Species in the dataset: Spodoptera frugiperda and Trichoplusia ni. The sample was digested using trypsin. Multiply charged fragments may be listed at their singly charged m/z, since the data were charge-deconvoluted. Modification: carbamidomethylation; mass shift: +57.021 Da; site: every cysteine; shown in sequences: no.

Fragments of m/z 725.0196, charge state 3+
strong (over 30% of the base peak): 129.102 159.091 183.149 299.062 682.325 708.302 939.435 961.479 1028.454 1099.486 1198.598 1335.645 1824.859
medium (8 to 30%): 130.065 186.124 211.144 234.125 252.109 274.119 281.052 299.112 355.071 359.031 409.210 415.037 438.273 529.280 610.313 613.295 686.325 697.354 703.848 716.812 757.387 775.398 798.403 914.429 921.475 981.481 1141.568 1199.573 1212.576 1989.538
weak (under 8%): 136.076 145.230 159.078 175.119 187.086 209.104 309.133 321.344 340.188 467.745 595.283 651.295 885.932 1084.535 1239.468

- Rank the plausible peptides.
  YGKPLESWIADDTSGDYKK (confidence 0.99)

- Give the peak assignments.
  y1-H2O+ (129.102), Y immonium (136.076), W immonium (159.091), int(PLE) (340.188), y3+ (438.273), b9-NH3++ (529.280), y5+ (610.313), int(PLESW) (613.295), y6+ (697.354), b7-H2O+ (757.387), b7+ (775.398), y7+ (798.403), b8+ (961.479), y9+ (1028.454), y10+ (1099.486), y11+ (1212.576), y16+ (1824.859)

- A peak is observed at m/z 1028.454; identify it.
  At m/z 1028.454 the ion is y9+, which denotes the last 9 residues (DDTSGDYKK), charge 1+.

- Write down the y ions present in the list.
  y3, y5, y6, y7, y9, y10, y11 and y16.